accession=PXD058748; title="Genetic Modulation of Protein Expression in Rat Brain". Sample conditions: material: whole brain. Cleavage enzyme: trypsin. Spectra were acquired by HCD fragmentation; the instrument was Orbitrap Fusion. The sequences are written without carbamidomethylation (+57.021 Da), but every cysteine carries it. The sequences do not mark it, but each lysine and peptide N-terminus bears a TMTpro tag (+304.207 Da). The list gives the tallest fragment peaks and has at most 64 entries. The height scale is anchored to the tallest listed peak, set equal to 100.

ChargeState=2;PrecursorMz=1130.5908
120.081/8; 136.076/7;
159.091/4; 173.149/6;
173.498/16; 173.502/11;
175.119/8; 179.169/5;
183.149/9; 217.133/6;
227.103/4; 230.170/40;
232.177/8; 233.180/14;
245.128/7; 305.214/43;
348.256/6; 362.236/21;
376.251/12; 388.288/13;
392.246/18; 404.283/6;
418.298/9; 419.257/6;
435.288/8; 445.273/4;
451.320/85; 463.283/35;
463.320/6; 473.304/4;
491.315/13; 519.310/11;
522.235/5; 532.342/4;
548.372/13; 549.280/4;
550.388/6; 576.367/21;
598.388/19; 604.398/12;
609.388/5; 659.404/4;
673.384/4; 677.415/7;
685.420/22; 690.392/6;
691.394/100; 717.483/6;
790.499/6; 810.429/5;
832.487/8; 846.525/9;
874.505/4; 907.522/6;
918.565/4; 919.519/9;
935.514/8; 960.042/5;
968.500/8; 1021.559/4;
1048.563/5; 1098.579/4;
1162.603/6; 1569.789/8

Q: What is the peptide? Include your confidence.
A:
1) GTIDPFYNESFSFK (confidence 99%)

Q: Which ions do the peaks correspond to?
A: 120.081: immonium F, 136.076: immonium Y, 217.133: int. PF-CO, 245.128: int. PF, 305.214: tag ion, 362.236: b_1+, 435.288: a_2+, 445.273: b_2-H2O+, 451.320: y_1+, 463.283: b_2+, 522.235: int. PFYN, 548.372: a_3+, 576.367: b_3+, 598.388: y_2+, 673.384: b_4-H2O+, 685.420: y_3+, 691.394: b_4+, 832.487: y_4+, 907.522: a_6+, 919.519: y_5+, 935.514: b_6+, 1048.563: y_6+, 1098.579: b_7+, 1162.603: y_7+, 1569.789: y_10+

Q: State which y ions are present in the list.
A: y1, y2, y3, y4, y5, y6, y7 and y10.

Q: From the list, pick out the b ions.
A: b1, b2, b3, b4, b6 and b7.